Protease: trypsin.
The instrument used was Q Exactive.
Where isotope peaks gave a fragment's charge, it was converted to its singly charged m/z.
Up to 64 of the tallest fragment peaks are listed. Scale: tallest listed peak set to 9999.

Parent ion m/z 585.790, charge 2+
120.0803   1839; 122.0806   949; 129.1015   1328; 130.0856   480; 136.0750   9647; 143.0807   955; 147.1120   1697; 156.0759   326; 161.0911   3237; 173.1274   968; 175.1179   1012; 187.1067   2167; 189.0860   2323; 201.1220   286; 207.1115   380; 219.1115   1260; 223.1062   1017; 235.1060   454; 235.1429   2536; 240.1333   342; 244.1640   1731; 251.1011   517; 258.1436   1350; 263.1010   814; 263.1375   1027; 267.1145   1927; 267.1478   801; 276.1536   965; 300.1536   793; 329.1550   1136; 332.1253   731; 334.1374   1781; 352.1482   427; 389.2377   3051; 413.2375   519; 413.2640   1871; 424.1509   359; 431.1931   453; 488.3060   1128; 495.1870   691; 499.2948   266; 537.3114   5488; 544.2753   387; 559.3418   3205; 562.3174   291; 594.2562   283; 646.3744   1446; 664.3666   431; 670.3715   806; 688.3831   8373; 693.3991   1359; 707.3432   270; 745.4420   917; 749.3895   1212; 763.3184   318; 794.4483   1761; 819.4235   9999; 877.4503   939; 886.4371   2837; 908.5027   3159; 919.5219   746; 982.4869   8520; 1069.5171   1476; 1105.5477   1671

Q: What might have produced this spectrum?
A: TSYMEAVLEK, probability 99%

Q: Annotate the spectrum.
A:
- y1-H2O, 129.1015
- y1-NH3, 130.0856
- imm. Y, 136.0750
- y1, 147.1120
- a2, 161.0911
- b2, 189.0860
- internal SY-CO, 223.1062
- internal SY, 251.1011
- y2-H2O, 258.1436
- y2, 276.1536
- internal EAV, 300.1536
- internal MEA, 332.1253
- b3-H2O, 334.1374
- b3, 352.1482
- y3, 389.2377
- internal EAVL, 413.2375
- internal YME, 424.1509
- internal MEAV, 431.1931
- y4, 488.3060
- internal YMEA, 495.1870
- y5, 559.3418
- y6-H2O, 670.3715
- y6, 688.3831
- y7, 819.4235
- y8, 982.4869
- y9, 1069.5171

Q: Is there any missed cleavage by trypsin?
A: None.

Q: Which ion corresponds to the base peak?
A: At m/z 819.4235 the ion is y7, which denotes the last 7 residues (MEAVLEK), charge 1+.